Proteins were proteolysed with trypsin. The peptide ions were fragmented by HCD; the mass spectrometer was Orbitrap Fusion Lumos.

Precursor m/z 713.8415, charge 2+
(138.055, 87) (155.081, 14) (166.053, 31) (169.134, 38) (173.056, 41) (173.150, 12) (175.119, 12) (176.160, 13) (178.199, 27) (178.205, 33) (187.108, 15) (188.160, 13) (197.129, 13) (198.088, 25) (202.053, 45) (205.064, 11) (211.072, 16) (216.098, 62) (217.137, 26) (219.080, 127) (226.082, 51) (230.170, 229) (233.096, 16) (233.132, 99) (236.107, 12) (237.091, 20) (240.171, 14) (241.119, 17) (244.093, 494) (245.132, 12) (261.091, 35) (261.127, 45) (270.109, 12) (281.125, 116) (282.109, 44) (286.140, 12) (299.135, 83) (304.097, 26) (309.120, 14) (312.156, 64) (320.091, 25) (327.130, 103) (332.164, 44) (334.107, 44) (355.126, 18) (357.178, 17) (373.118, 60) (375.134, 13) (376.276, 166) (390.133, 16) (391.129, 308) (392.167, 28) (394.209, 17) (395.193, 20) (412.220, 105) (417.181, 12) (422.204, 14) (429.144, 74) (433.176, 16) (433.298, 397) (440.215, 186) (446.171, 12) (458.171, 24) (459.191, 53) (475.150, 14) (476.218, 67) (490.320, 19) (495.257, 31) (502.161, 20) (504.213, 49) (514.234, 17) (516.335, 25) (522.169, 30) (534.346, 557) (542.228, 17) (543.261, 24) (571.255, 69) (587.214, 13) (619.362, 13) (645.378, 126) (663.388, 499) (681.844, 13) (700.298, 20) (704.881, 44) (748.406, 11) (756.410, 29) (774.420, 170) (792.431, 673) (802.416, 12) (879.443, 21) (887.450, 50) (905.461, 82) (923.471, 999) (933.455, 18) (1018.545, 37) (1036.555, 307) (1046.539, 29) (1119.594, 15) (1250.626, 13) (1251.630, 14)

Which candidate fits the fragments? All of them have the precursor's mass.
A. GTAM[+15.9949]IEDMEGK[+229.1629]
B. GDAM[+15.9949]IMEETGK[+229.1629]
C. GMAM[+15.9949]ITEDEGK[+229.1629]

Choice B (GDAM[+15.9949]IMEETGK[+229.1629]).

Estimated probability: 0.99
Assigned peaks: b2 (173.06); a3 (216.10); internal-IM-CO (217.14); internal-AM[+15.9949] (219.08); b3-H2O (226.08); intact tag (230.17); internal-ME-CO (233.10); internal-M[+15.9949]I-CO (233.13); b3 (244.09); internal-IM (245.13); internal-ME (261.09); internal-M[+15.9949]I (261.13); b4-CH4SO (327.13); internal-AM[+15.9949]I (332.16); internal-DAM[+15.9949] (334.11); b4-H2O (373.12); y1 (376.28); internal-MEE (390.13); b4 (391.13); internal-M[+15.9949]IM (392.17); y2 (433.30); b5-CH4SO (440.22); a5 (476.22); b5 (504.21); y3-H2O (516.34); y3 (534.35); b6-CH4SO (571.26); y4-H2O (645.38); y4 (663.39); precursor-CH4SO^2 (681.84); b7-CH4SO (700.30); y5-H2O (774.42); y5 (792.43); y6-H2O (905.46); y6 (923.47); y7-H2O (1018.55); y7 (1036.56); y8-CH4SO (1119.59)